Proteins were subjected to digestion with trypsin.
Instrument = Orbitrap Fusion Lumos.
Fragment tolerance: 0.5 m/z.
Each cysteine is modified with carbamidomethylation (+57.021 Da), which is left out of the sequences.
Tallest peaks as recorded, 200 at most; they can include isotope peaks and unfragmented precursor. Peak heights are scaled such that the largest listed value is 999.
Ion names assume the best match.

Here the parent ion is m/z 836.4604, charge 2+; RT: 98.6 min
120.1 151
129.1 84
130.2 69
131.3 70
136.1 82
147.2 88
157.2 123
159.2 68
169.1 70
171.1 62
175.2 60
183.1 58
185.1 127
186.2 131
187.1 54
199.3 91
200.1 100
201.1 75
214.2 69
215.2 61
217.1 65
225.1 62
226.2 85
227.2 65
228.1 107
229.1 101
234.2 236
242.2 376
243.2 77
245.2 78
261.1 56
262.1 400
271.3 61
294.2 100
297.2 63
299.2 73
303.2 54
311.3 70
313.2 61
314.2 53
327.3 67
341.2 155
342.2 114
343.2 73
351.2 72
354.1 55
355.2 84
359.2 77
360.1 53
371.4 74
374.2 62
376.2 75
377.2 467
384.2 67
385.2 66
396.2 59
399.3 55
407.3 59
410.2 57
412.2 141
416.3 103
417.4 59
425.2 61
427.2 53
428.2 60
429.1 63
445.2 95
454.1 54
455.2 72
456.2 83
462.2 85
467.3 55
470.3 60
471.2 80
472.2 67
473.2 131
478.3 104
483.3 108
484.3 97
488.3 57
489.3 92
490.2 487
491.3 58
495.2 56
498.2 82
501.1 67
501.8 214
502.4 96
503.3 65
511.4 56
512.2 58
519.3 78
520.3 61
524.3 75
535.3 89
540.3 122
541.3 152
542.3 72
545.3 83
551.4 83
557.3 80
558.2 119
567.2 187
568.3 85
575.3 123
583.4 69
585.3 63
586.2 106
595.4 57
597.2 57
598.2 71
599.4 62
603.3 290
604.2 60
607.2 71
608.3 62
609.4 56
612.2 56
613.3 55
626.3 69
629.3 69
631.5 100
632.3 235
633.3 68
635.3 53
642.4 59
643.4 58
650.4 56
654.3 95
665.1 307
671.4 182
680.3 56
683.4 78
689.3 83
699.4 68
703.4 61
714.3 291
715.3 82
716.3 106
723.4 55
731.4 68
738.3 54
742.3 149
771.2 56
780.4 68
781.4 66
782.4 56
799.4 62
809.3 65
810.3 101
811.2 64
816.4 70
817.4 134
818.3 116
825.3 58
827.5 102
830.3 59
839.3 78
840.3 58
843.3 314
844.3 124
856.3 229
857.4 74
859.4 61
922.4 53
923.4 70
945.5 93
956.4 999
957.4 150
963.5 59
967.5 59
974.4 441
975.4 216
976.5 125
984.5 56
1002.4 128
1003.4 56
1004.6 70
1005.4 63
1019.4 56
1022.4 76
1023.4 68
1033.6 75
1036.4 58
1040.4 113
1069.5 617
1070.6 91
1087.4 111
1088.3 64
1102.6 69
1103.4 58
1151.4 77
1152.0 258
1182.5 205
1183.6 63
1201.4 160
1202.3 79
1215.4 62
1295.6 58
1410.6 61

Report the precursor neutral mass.
Taking the proton mass 1.00728 off the m/z and then multiplying by 2 gives 1670.906 Da.

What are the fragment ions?
120.1	immonium F
129.1	y1-H2O
147.2	y1
159.2	immonium W
228.1	y2-H2O
234.2	a2
262.1	b2
303.2	y3
377.2	b3
416.3	y4
462.2	a4
473.2	b4-NH3
490.2	b4
491.3	b4 13C
535.3	y9^2
545.3	y5
575.3	a5
585.3	b5-H2O
586.2	b5-NH3
603.3	b5
604.2	b5 13C
699.4	b6-NH3
714.3	y6-NH3
715.3	y6-NH3 13C
716.3	b6
731.4	y6
827.5	parent-H2O^2
859.4	y7
956.4	y8
957.4	y8 13C
1069.5	y9
1070.6	y9 13C
1182.5	y10
1183.6	y10 13C

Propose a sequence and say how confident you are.
NFDLILPQWELGVK (very strong)

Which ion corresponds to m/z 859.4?
m/z 859.4 is assigned as y7, that is, the last 7 residues (QWELGVK), charge 1+.

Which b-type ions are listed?
b2, b3, b4, b5 and b6.

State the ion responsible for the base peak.
For m/z 956.4, the assignment is y8: the last 8 residues (PQWELGVK), charge 1+.

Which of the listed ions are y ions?
y1, y3, y4, y5, y6, y7, y8, y9 and y10.